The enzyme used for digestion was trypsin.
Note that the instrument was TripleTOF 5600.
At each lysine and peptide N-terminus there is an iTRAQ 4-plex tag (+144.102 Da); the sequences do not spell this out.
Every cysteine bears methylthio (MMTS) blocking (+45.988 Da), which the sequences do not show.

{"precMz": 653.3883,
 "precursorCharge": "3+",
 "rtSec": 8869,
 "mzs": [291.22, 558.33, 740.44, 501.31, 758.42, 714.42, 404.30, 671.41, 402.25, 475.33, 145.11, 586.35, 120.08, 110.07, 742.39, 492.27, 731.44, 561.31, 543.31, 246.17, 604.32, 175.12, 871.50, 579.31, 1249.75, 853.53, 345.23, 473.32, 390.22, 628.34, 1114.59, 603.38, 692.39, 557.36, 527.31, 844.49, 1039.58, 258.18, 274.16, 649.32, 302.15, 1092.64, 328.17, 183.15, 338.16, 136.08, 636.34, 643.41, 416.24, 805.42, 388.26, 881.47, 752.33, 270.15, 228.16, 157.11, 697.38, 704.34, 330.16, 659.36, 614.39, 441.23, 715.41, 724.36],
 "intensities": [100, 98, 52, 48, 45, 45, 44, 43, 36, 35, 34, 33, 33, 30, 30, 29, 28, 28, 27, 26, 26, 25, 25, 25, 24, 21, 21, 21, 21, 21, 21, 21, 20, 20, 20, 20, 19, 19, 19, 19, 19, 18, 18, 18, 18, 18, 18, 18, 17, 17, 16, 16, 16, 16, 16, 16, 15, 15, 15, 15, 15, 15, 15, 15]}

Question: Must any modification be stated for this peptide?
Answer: None to report.

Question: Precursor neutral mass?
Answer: 1957.143 Da, the result of (m/z minus 1.00728) times 3.

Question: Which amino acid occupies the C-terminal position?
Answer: Lysine (K).

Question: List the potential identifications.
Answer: LSGVGLSLQDIQQALK
Assignment confidence: almost certain
Close rivals: none in contention

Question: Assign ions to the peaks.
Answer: {"y1": 291.22, "b2": 345.23, "b3": 402.25, "y2": 404.30, "a4": 473.32, "y3": 475.33, "b4": 501.31, "b5": 558.33, "b6": 671.41, "y11-NH3++": 692.39, "y5-NH3": 714.42, "y5": 731.44, "b7-H2O": 740.44, "b8-H2O": 853.53}

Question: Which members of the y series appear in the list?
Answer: y1, y2, y3 and y5.